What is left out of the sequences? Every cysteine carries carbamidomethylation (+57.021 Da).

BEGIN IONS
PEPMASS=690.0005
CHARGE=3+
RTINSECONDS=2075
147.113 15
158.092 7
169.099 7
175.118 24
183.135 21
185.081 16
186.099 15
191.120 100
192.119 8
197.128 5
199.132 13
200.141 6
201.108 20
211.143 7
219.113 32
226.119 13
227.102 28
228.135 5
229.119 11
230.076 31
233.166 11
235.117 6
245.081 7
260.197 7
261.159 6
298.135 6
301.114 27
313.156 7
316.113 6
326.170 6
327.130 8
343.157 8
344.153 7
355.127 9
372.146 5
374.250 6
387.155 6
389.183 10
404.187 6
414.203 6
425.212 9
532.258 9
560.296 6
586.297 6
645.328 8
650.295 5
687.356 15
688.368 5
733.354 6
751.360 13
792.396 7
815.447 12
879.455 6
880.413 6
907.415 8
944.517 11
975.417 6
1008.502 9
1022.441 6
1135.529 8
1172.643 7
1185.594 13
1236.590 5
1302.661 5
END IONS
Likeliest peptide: AFLDNAAEDLEKTM[+15.9949]ENLK
Assignment confidence: 90%
Mods: oxidation on M14
Chemical formula: C88H142N22O33S
Monoisotopic mass: 2066.9830 Da
Intensity explained: 31%
Bonds covered: 7 of 17
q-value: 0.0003
From protein: Ryanodine receptor 2 (Ryr2, E9Q401)
Position in protein: 3058-3075
Protein's organism: Mus musculus
Measured neutral mass: 2066.980 Da
Residues whose order the peaks leave open: A1-F2, L3-E8, D9-L10, T13-N16
Fragment matches:
147.11	y1
260.20	y2
751.36	y6
879.46	y7
1008.50	y8
1236.59	y10
219.11	b2
733.35	y6-H2O
191.12	a2
301.11	int DNA
316.11	int AED

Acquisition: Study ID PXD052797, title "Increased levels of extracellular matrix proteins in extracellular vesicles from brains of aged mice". The sample under study is from Mus musculus. Hemibrains collagenase-digested, differential centrifugation, sucrose gradient ultracentrifugation (EV fraction 2); 5 µg protein SDS-PAGE, three gel fractions per lane, trypsin digestion; LC-MS/MS on Q Exactive HF-X; spectral counting. Conditions of this sample: strain: C57BL/6J; material: brain extracellular vesicles. The protease here was trypsin.